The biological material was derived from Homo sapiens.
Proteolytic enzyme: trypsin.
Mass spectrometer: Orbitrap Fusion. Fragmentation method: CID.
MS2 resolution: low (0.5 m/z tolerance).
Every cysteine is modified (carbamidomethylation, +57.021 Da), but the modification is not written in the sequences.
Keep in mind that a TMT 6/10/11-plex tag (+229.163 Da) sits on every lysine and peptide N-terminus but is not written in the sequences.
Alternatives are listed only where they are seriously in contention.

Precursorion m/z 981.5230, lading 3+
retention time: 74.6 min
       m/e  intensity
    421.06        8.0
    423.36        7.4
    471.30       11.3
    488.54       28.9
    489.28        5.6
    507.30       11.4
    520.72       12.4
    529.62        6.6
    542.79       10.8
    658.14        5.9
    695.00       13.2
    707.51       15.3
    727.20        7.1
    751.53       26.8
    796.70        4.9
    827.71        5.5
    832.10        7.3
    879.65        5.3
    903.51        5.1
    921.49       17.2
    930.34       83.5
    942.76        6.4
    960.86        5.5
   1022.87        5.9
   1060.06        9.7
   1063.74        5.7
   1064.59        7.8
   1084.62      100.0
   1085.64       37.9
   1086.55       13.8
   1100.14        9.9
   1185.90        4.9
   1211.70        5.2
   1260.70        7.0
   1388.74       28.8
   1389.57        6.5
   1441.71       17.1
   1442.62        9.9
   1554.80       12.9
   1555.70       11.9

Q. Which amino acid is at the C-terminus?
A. Lysine (K).

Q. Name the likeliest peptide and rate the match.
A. WLNTPGWPPYLPDLSPGDSLMK, 99%

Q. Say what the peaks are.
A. {"y2 +MK": 507.30, "y4 +SL": 707.51, "y6 +GD": 879.65, "y8 +SP": 1063.74, "y11 +PDL": 1388.74, "y11++": 695.00, "y12++ +L": 751.53, "y15++ +PPY": 930.34, "y18++ +PGW": 1100.14, "b7": 1084.62, "b7++": 542.79, "b10 +PPY": 1441.71, "b11 +L": 1554.80, "b9-H2O": 1260.70, "y15-NH3++ or y15-H2O++": 921.49, "b7 isotope": 1085.64, "y11 isotope": 1389.57, "b10 isotope": 1442.62, "b11 isotope": 1555.70}

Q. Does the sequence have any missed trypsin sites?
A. Count: 0.